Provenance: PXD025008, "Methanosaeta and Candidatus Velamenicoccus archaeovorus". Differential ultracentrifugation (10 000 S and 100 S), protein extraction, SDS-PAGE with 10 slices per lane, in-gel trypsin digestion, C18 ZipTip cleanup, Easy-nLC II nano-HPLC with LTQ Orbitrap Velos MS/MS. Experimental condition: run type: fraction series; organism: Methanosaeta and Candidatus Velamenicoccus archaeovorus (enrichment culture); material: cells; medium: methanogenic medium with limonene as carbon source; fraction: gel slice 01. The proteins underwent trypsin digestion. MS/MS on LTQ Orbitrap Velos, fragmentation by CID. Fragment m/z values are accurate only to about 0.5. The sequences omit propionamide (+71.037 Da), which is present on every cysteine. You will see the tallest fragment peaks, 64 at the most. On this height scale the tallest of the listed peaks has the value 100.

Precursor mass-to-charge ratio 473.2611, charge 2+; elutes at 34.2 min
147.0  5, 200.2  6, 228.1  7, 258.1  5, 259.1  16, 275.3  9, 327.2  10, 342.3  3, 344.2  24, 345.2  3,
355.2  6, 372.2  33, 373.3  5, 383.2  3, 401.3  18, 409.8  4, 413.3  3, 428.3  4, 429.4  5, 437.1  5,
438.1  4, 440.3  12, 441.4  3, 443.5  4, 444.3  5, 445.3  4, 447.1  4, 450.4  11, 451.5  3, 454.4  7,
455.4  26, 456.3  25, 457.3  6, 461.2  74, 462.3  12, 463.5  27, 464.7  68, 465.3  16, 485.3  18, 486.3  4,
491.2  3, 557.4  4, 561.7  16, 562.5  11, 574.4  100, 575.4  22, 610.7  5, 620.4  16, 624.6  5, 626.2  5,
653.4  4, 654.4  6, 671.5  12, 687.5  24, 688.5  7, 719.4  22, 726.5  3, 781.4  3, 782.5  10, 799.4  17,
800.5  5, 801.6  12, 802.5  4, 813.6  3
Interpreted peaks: 275.3 (y2); 461.2 (y3); 574.4 (y4); 687.5 (y5); 801.6 (y6); 401.3 (y6++); 259.1 (b3); 372.2 (b4); 485.3 (b5); 671.5 (b6); 799.4 (b7); 444.3 (y3-NH3); 557.4 (y4-NH3); 355.2 (b4-NH3); 653.4 (b6-H2O); 654.4 (b6-NH3); 781.4 (b7-H2O); 782.5 (b7-NH3); 344.2 (y5++ or a4); 464.7 (prec-H2O++); 373.3 (b4 iso1); 462.3 (y3 iso1); 486.3 (b5 iso1); 575.4 (y4 iso1); 688.5 (y5 iso1); 800.5 (b7 iso1); 802.5 (y6 iso1)
Best hit: SGNILWQK, confident, 99%
Molecular formula: C43H68N12O12
Theoretical neutral mass: 944.5080 Da
Error: -0.3 ppm
Cleavages seen: 6 of 7
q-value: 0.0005
Observed mass: 944.508 Da
Residues whose order the peaks leave open: S1-G2